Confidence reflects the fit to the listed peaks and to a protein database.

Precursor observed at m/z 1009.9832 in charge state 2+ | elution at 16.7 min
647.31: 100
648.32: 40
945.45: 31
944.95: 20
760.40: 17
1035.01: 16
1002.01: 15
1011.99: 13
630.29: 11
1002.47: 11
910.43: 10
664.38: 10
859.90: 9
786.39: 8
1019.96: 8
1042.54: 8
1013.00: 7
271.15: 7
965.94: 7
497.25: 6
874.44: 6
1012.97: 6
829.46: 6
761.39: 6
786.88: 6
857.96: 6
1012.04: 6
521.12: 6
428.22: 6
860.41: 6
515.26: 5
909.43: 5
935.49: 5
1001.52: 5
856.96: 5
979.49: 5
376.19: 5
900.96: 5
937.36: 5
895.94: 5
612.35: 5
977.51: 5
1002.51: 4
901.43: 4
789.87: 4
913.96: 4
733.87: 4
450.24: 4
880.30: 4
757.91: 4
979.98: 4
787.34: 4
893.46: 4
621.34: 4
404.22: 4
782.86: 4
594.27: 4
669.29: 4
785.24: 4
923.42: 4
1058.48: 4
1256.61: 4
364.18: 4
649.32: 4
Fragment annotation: 364.18 = y(4); 647.31 = y(6) +PW; 760.40 = y(7) +L; 874.44 = y(8) +N; 945.45 = y(9) +A; 1042.54 = y(10) +P; 977.51 = b(8); 630.29 = y(6)-NH3 or b(11)++; 648.32 = y(6) isotope; 761.39 = y(7) isotope
Match: IATYQERDPANLPWGSSN
Assignment confidence: 45%

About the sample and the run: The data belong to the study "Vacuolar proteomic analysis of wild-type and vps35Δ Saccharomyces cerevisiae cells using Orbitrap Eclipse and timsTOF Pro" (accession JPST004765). Source species: Saccharomyces cerevisiae. Conditions of this sample: strain: BY4741; material: isolated vacuoles; genotype: vps35 deletion; time: stationary phase. Proteolytic enzyme: trypsin. Fragment tolerance: 0.5 m/z.